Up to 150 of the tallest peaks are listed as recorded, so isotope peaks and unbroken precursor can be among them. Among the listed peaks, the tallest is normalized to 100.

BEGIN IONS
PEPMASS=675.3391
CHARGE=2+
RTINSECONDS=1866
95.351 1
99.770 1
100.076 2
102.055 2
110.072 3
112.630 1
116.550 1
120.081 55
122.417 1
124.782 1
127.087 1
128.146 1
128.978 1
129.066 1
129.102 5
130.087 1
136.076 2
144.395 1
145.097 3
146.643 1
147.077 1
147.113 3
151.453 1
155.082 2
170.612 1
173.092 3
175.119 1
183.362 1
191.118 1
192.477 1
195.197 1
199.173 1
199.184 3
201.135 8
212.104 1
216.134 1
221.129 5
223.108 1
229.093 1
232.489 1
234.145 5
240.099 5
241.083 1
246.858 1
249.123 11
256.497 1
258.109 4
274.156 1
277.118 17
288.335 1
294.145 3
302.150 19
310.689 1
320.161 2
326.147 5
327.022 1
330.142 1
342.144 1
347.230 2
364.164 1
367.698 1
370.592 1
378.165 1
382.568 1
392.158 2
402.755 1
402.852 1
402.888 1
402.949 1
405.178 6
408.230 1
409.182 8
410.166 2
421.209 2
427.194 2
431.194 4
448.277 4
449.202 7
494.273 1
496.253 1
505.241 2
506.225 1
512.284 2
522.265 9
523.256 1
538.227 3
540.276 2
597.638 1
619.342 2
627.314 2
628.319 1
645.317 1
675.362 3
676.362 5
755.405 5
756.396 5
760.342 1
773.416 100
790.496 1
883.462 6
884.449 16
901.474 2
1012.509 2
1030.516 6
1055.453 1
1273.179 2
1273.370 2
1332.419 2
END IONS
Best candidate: ATFEQPGGNTISK (prob. 99%)
Precursor mass error: +1.0 ppm
Matched intensity: 76%
Cleavages seen: 9 of 12
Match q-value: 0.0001
Precursor neutral mass: 1348.664 Da
Stretches of unproven order: A1-T2, P6-G7, G8-N9
Fragment annotation: imm E = 102.055; imm F = 120.081; y1-H2O = 129.102; y1-NH3 = 130.087; a2 = 145.097; y1 = 147.113; b2-H2O = 155.082; b2 = 173.092; int PGG = 212.104; y2-H2O = 216.134; int TF-CO = 221.129; int GGN = 229.093; y2 = 234.145; int EQ-H2O = 240.099; int TF = 249.123; int EQ = 258.109; int FE = 277.118; b3-H2O = 302.150; b3 = 320.161; int PGGN = 326.147; int GGNT = 330.142; y3 = 347.230; int TFE = 378.165; int FEQ = 405.178; a4 = 421.209; int PGGNT = 427.194; b4-H2O = 431.194; y4 = 448.277; b4 = 449.202; int TFEQ = 506.225; int PGGNTI = 540.276; y6 = 619.342; y8-H2O = 755.405; y8-NH3 = 756.396; y8 = 773.416; y9-H2O = 883.462; y9-NH3 = 884.449; y9 = 901.474; y10-H2O = 1012.509; y10 = 1030.516

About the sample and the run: The sample comes from Schistosoma mansoni. Recorded for this sample: material: esophageal fragment; time: adult, 45 days after mouse infection. Digested with trypsin.